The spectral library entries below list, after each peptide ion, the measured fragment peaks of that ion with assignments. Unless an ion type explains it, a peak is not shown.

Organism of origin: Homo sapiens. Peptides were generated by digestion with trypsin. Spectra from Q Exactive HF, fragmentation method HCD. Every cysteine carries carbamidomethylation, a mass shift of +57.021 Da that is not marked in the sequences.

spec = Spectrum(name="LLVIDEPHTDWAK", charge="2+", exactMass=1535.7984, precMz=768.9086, peaks=[(110.072, 6, "imm H"), (129.103, 9, "y1-18"), (130.087, 6, "y1-17"), (147.113, 11, "y1"), (185.165, 22, "internal LV-28"), (199.181, 64, "a2"), (201.124, 4, "y2-17"), (213.160, 13, "internal LV"), (218.150, 4, "y2"), (227.176, 100, "b2"), (229.119, 4, "internal ID"), (235.118, 3, "internal PH"), (245.077, 3, "internal DE"), (326.244, 29, "b3"), (328.188, 7, "internal VID"), (358.164, 5, "internal IDE"), (404.231, 6, "y3"), (427.712, 6, "y7(2+)"), (451.194, 5, "internal PHTD"), (519.256, 5, "y4"), (549.747, 6, "y9(2+)"), (606.286, 10, "y10(2+)"), (620.307, 8, "y5"), (655.823, 12, "y11(2+)"), (712.370, 3, "y12(2+)"), (757.365, 6, "y6"), (836.402, 4, "y7-18"), (854.416, 48, "y7"), (965.452, 6, "y8-18"), (983.458, 13, "y8"), (1098.486, 44, "y9"), (1211.571, 35, "y10"), (1310.642, 21, "y11")])
Reliability: almost certain